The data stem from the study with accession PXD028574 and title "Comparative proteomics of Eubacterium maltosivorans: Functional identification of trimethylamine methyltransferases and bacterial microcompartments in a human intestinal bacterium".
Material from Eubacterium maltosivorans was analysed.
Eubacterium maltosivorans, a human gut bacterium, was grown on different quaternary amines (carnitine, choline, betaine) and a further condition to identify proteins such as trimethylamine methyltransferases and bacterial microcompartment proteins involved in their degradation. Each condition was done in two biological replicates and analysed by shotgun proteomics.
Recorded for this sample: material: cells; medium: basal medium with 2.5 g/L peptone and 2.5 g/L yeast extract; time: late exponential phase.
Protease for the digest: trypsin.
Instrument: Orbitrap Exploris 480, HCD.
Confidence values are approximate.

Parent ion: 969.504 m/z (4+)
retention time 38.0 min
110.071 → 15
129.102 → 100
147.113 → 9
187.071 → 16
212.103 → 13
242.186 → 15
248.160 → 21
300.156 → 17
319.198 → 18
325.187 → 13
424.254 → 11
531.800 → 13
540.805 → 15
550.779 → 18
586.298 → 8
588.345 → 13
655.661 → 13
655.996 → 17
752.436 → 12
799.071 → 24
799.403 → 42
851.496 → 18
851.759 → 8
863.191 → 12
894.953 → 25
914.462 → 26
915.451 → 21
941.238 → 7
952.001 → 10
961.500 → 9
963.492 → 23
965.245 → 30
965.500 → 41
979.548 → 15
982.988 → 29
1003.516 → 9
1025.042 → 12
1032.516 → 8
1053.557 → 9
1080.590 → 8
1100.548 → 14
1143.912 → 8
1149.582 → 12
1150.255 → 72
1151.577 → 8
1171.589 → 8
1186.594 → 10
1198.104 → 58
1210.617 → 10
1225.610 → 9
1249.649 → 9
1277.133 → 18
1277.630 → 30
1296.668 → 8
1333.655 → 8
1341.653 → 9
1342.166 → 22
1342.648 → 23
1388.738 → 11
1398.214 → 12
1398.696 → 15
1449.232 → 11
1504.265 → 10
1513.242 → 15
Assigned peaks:
mz,ion
129.102,y1-H2O
1198.104,y23(2+)
799.403,y23(3+) iso1
965.500,precursor-NH3(4+) iso1
1277.630,y25(2+) iso1
965.245,precursor-NH3(4+)
982.988,y19(2+)
914.462,y18(2+)
799.071,y23(3+)
963.492,y9
1342.166,y26(2+) iso1
248.160,y2
550.779,y10(2+)
851.496,b8
319.198,y3
1277.133,y25(2+)
655.996,y19(3+) iso1
300.156,b3
187.071,b2
1398.696,y13
242.186,LK internal
110.071,H immonium
540.805,b10(2+)
979.548,b9
1100.548,y10
212.103,PN internal
588.345,b11-H2O(2+)
325.187,PNL internal
531.800,b10-H2O(2+)
655.661,y19(3+)
752.436,b7
1398.214,y27(2+)
1149.582,y22(2+)
424.254,PNLV internal
1341.653,y26(2+)
147.113,y1
586.298,y11(2+)
1032.516,y20(2+)
851.759,y25(3+)
1080.590,b10
1171.589,y11
Matches:
- DALKPNLVQTLEGTPSFVHGGPFANIAHGC[Propionamide]NSVIATK (more likely than not, 70%)
- something else (less likely, 30%)
Precursor neutral mass: 3873.987 Da